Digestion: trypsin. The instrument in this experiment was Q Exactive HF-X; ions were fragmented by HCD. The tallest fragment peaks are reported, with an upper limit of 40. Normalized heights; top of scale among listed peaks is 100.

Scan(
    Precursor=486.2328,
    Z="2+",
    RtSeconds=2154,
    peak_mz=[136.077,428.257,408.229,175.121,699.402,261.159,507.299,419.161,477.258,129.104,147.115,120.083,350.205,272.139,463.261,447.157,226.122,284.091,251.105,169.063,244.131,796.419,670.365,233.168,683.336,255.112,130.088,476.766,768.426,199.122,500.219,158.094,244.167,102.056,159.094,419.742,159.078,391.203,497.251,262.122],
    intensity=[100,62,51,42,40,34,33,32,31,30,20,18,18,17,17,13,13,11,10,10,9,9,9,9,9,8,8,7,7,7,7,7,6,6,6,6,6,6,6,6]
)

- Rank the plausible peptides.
  EGDYVFNK
Match confidence: almost certain

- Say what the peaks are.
  147.115  y1
261.159  y2
408.229  y3
507.299  y4
670.365  y5
129.104  y1-H2O
130.088  y1-NH3
244.131  y2-NH3
391.203  y3-NH3
169.063  b2-H2O
284.091  b3-H2O
447.157  b4-H2O
102.056  a1
159.078  a2
262.122  int(FN)
120.083  immonium F
136.077  immonium Y

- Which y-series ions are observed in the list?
  y1, y2, y3, y4 and y5.

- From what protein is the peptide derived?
  Citrate lyase alpha chain (citF, A0AB35FZW9, Leuconostoc gelidum), residues 74 to 81; the same sequence is also encoded elsewhere (other genes: 2).

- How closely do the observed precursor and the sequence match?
  The calculated m/z is 486.2271, so the error is +11.8 ppm.

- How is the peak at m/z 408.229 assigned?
  The signal at m/z 408.229 corresponds to y3, namely the last 3 residues (FNK), charge 1+.